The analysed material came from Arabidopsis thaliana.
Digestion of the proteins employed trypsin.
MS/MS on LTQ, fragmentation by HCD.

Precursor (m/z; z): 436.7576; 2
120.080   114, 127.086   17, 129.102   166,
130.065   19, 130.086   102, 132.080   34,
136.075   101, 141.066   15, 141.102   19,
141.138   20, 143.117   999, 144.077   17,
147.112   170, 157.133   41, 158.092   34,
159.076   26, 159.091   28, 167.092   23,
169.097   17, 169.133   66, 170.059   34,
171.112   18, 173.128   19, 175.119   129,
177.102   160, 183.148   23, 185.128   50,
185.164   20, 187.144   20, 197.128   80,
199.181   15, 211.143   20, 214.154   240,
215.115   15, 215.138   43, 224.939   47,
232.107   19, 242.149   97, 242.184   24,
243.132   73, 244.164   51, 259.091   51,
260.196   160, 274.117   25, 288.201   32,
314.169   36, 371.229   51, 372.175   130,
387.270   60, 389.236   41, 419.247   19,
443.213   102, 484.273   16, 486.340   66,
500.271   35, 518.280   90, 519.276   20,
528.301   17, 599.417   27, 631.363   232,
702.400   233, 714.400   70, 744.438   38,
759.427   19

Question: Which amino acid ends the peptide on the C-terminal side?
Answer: Lysine [K].

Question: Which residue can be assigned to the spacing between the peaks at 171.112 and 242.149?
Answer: Spacing 71.037 -> alanine (A), residue mass 71.037.

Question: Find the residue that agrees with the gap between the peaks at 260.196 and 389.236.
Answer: The spacing comes out at 129.040. That corresponds to glutamate (E), residue mass 129.043.

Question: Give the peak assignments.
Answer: 147.11 = y1 +K; 260.20 = y2 +I; 389.24 = y3 +E; 518.28 = y4 +E; 631.36 = y5 +L; 702.40 = y6 +A; 171.11 = b1 +[Carbamidomethyl]-L; 242.15 = b2 +A; 484.27 = b4 +LE; 129.10 = y1-H2O; 130.09 = y1-NH3; 242.18 = y2-H2O; 371.23 = y3-H2O; 500.27 = y4-H2O; 143.12 = a1; 214.15 = a2; 157.13 = int AL-CO; 185.13 = int AL; 215.14 = int LE-CO; 243.13 = int LE; 259.09 = int EE; 314.17 = int ALE; 372.18 = int LEE; 443.21 = int ALEE

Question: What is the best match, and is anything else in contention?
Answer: [Carbamidomethyl]-LALEEIK [0.90]

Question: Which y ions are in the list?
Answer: y1, y2, y3, y4, y5 and y6.

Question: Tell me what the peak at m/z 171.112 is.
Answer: The ion observed at m/z 171.112 is b1. It represents the first residue (L), charge 1+.